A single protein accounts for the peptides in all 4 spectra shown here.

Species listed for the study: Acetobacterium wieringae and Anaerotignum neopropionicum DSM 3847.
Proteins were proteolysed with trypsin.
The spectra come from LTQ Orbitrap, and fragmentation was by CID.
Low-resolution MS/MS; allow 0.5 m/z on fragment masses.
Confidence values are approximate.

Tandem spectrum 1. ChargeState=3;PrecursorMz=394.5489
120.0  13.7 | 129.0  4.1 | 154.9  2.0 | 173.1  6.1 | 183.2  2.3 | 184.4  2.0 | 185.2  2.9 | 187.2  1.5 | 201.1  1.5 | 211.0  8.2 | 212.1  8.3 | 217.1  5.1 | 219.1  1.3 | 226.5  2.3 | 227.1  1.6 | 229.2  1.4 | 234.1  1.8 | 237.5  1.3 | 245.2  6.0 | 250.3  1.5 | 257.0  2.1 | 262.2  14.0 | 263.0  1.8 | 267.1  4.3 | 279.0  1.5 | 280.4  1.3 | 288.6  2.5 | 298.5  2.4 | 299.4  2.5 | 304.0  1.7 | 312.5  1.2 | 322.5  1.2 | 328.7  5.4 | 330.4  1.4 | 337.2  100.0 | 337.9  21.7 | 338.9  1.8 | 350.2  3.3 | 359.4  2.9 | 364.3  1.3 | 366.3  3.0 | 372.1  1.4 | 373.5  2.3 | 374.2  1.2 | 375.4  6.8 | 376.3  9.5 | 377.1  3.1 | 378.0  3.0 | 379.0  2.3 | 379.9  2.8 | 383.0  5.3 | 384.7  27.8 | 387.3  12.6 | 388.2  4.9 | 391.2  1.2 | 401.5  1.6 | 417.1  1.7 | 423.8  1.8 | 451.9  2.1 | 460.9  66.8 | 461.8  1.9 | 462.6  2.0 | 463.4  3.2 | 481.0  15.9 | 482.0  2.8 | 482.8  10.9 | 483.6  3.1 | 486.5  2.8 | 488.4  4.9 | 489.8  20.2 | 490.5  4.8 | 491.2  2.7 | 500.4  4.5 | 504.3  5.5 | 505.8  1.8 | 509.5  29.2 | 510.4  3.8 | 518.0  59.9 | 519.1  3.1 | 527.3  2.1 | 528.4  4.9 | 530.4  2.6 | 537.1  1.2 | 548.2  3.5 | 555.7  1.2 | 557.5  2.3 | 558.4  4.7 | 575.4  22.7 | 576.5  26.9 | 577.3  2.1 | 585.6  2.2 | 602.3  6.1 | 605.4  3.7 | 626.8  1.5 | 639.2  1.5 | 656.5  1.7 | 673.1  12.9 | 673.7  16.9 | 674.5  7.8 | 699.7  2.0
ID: FNFVGLNKDK (confidence 98%)
Ions assigned:
* 504.3 = y4+
* 337.9 = y6++
* 387.3 = y7++
* 518.0 = y9++
* 262.2 = y2+ or b2+
* 460.9 = y8++ or b8++
* 509.5 = b9-H2O++ or y9-NH3++
* 120.0 = immonium F

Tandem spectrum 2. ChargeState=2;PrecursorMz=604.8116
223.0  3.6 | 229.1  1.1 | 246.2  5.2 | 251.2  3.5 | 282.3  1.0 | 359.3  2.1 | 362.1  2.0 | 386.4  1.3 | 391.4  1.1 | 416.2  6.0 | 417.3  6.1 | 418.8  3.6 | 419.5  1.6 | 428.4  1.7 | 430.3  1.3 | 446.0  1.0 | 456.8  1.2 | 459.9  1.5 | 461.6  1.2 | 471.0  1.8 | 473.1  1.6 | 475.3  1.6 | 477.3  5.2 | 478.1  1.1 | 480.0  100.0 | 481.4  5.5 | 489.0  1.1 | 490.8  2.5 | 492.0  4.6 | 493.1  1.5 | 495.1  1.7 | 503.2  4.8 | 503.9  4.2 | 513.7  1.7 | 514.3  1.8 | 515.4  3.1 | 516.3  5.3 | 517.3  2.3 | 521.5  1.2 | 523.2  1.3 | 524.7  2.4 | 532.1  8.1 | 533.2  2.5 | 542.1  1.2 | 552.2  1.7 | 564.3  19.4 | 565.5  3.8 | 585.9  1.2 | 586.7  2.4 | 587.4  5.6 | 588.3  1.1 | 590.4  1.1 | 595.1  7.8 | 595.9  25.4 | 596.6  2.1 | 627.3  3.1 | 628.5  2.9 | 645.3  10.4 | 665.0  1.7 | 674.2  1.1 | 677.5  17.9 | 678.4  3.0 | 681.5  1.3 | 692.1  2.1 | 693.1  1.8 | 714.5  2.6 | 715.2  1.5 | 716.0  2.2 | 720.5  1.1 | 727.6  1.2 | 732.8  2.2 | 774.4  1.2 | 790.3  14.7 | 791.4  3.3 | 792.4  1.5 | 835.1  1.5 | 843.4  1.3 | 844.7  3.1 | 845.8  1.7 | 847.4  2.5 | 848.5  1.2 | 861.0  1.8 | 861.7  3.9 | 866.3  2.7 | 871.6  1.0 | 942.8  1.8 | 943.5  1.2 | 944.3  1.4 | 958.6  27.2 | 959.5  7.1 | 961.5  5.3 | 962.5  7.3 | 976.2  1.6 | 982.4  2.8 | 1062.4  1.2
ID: YSPALLSDQSK (confidence 99%)
Ions assigned:
* 477.3 = y4+
* 564.3 = y5+
* 677.5 = y6+
* 790.3 = y7+
* 958.6 = y9+
* 480.0 = y9++
* 251.2 = b2+
* 532.1 = b5+
* 645.3 = b6+
* 847.4 = b8+
* 627.3 = b6-H2O+
* 714.5 = b7-H2O+
* 223.0 = a2+
* 595.9 = precursor-H2O++
* 533.2 = b5+ M+1
* 678.4 = y6+ M+1
* 791.4 = y7+ M+1
* 848.5 = b8+ M+1
* 959.5 = y9+ M+1

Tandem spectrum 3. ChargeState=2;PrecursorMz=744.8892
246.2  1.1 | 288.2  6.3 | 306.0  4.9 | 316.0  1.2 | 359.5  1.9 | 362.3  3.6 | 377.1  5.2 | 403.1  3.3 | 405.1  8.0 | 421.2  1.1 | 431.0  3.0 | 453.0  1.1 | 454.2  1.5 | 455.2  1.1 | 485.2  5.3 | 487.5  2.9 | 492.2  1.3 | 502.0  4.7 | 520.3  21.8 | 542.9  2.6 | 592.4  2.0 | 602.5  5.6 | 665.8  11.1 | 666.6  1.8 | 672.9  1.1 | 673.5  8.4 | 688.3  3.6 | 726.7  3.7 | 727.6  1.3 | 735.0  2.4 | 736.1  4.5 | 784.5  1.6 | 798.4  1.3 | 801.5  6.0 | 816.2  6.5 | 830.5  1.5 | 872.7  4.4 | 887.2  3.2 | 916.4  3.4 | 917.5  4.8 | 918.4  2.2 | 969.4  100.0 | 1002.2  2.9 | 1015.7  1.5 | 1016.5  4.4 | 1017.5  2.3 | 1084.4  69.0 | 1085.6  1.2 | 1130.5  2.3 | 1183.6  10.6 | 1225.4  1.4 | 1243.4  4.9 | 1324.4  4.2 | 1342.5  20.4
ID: ASFVDPAQADQLVK (confidence 99%)
Ions assigned:
* 246.2 = y2+
* 602.5 = y5+
* 673.5 = y6+
* 801.5 = y7+
* 969.4 = y9+
* 485.2 = y9++
* 1084.4 = y10+
* 542.9 = y10++
* 1183.6 = y11+
* 665.8 = y12++
* 306.0 = b3+
* 405.1 = b4+
* 520.3 = b5+
* 688.3 = b7+
* 816.2 = b8+
* 887.2 = b9+
* 1002.2 = b10+
* 1130.5 = b11+
* 1243.4 = b12+
* 1342.5 = b13+
* 288.2 = b3-H2O+
* 502.0 = b5-H2O+
* 377.1 = a4+
* 736.1 = precursor-H2O++

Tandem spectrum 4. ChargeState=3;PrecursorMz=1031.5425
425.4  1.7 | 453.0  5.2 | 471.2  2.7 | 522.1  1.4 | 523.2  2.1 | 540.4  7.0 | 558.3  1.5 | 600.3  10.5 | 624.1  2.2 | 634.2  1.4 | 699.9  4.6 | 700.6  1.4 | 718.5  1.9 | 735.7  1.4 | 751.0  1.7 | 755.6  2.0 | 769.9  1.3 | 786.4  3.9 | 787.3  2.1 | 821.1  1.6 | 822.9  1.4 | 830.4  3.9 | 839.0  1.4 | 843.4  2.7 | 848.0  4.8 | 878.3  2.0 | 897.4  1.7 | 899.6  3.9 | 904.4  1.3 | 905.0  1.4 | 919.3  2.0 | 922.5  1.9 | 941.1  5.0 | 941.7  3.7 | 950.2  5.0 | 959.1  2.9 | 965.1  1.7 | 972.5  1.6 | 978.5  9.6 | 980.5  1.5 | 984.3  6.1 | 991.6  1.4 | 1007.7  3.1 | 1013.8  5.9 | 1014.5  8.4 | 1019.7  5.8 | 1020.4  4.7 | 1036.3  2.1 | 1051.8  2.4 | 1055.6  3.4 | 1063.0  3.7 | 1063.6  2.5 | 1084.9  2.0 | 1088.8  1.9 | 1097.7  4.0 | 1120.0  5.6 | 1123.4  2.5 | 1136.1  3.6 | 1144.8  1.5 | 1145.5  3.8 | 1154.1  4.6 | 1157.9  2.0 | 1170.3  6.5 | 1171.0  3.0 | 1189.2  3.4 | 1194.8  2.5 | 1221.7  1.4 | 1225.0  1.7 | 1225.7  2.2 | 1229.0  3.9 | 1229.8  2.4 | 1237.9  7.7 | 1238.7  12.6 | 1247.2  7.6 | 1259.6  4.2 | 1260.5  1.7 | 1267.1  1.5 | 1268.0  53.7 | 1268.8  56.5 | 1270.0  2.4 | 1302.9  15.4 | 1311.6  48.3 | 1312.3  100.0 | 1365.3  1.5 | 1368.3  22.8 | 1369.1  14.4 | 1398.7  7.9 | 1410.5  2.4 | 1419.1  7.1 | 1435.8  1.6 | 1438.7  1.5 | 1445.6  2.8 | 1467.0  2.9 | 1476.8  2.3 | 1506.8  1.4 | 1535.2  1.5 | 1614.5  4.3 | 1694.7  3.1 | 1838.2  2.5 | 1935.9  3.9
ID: AAGGTISPVTISGVHMNTPWTDISVPTVVGK (confidence 99%)
Ions assigned:
* 600.3 = y6+
* 786.4 = y8+
* 899.6 = y9+
* 1014.5 = y10+
* 1398.7 = y13+
* 699.9 = y13++
* 941.7 = y17++
* 1019.7 = y19++
* 1063.0 = y20++
* 1170.3 = y22++
* 1268.0 = y24++
* 1311.6 = y25++
* 1368.3 = y26++
* 471.2 = b6+
* 1055.6 = b12+
* 1694.7 = b18+
* 848.0 = b18++
* 1154.1 = b23++
* 1247.2 = b25++
* 1302.9 = y25-H2O++
* 978.5 = y29-H2O+++ or y29-NH3+++
* 787.3 = y8+ M+1

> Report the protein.
Cellulosome-anchoring protein (ancA_4, A0A136WF80, Anaerotignum neopropionicum).